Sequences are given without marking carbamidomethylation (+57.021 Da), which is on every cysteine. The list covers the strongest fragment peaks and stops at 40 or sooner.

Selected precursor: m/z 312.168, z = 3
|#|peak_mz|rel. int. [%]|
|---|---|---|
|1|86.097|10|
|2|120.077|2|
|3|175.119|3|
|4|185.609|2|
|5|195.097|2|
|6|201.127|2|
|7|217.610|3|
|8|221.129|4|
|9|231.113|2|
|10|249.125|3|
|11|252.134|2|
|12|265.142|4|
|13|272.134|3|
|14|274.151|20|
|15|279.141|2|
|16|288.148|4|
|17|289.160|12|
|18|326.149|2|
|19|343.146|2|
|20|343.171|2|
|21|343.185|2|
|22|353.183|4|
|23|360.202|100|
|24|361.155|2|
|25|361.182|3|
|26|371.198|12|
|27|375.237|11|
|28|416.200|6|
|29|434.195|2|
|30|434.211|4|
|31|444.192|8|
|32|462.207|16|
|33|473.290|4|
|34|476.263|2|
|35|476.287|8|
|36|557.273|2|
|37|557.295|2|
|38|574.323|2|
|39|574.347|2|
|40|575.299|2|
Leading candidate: ISCTIANR
Chance of being right: 90%
Modifications: only the fixed ones
Monoisotopic mass: 933.4702 Da
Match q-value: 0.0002
Protein: Fibronectin (FN1, P02751)
Position in protein: 133-140
Taxon: Homo sapiens
Measured neutral mass: 933.482 Da
Explained peaks:
| m/z | ion |
|---|---|
| 86.097 | L/I immonium |
| 175.119 | y1 |
| 201.127 | b2 |
| 272.134 | y2-NH3 |
| 289.160 | y2 |
| 343.146 | b3-H2O |
| 343.171 | y3-NH3 |
| 360.202 | y3 |
| 361.155 | b3 |
| 434.211 | a4 |
| 444.192 | b4-H2O |
| 462.207 | b4 |
| 473.290 | y4 |
| 557.273 | b5-H2O |
| 557.295 | y5-NH3 |
| 574.323 | y5 |
| 575.299 | b5 |

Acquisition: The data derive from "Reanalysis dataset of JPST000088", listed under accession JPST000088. The biological material was derived from Homo sapiens. Enzymatic digestion was performed using trypsin. Source instrument: TripleTOF 5600.